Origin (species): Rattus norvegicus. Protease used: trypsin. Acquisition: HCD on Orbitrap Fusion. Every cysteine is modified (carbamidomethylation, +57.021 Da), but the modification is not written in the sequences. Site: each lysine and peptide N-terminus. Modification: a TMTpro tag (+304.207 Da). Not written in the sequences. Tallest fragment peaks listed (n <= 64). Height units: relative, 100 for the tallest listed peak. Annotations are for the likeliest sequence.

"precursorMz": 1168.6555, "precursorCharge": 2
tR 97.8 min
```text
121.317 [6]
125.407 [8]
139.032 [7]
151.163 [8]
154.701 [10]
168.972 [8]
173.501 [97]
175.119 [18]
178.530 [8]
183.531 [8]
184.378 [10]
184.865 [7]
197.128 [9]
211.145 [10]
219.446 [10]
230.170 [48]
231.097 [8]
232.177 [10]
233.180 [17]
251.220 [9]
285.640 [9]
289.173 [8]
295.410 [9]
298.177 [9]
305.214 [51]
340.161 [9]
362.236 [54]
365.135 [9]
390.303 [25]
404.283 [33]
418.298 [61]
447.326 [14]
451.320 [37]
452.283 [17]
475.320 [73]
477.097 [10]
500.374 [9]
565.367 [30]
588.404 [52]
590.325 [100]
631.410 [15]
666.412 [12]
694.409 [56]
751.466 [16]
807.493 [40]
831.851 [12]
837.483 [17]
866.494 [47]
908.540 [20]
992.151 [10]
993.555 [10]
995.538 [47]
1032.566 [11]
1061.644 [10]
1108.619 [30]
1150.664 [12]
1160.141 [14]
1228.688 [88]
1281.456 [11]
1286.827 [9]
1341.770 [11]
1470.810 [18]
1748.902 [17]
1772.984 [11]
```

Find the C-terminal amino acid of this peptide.
Arginine (R).

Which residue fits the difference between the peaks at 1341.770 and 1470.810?
Observed 129.040, residue mass 129.043, matched to glutamate (E).

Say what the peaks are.
y1 = 175.119, y5 = 590.325, y9 = 1032.566, y11 = 1228.688, y12 = 1341.770, y13 = 1470.810, y15 = 1748.902, b1 = 362.236, b2 = 475.320, b3 = 588.404, b4 = 751.466, b5 = 866.494, b6 = 995.538, b7 = 1108.619, a2 = 447.326, prec-NH3^2 = 1160.141, internal PV = 197.128, internal IP = 211.145, internal PVT = 298.177, tag ion = 305.214

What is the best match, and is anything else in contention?
GLLYDEIPVTLIDSVQTR
Match confidence: 99%

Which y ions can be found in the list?
y1, y5, y9, y11, y12, y13 and y15.

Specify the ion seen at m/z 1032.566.
Ion y9 is the peak at m/z 1032.566: the last 9 residues (TLIDSVQTR), charge 1+.

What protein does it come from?
FERM and PDZ domain-containing protein 4 (Frmpd3, A0A8I5ZZJ0), residues 699 to 716.